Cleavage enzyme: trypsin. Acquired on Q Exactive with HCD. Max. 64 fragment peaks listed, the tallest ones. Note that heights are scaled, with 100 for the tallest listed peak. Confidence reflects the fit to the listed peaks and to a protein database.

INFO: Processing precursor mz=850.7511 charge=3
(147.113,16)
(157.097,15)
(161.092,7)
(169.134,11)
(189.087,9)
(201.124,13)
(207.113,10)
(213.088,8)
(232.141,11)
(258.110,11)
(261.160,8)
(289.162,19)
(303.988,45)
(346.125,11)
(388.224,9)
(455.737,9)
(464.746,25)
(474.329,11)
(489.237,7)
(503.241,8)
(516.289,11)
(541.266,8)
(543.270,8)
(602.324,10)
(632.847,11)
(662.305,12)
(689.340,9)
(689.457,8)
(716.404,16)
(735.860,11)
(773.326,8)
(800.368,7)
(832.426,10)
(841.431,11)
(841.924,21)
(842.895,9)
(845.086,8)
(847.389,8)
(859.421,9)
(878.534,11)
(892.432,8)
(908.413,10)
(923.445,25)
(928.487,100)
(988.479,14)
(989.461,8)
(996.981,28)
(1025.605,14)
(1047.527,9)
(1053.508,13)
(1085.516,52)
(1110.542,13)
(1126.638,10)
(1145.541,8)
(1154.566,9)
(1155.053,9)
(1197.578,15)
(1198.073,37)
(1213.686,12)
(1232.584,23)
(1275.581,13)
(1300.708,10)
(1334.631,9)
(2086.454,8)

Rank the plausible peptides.
GVSSNLFFVEHTFPEQEIQEGR, probability 99%

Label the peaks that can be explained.
b2 157.097, y2 232.141, y4 489.237, b6-NH3 541.266, y9++ 543.270, y5 602.324, y12++ 735.860, y13++ 800.368, y7-H2O 841.431, precursor-NH3+++ 845.086, y7 859.421, y15++ 923.445, y8 988.479, y16++ 996.981, y17++ 1053.508, y9 1085.516, y18++ 1110.542, y19-NH3++ 1145.541, y20++ 1197.578, y20++ iso1 1198.073, y10 1232.584

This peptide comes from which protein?
NFX1-type zinc finger-containing protein 1 (ZNFX1, E1BN24), residues 1107 to 1128.

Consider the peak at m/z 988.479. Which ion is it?
It is y8 at m/z 988.479: the last 8 residues (EQEIQEGR), charge 1+.

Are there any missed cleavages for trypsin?
The peptide contains none.

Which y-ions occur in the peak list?
y2, y4, y5, y7, y8, y9, y10, y12, y13, y15, y16, y17, y18 and y20.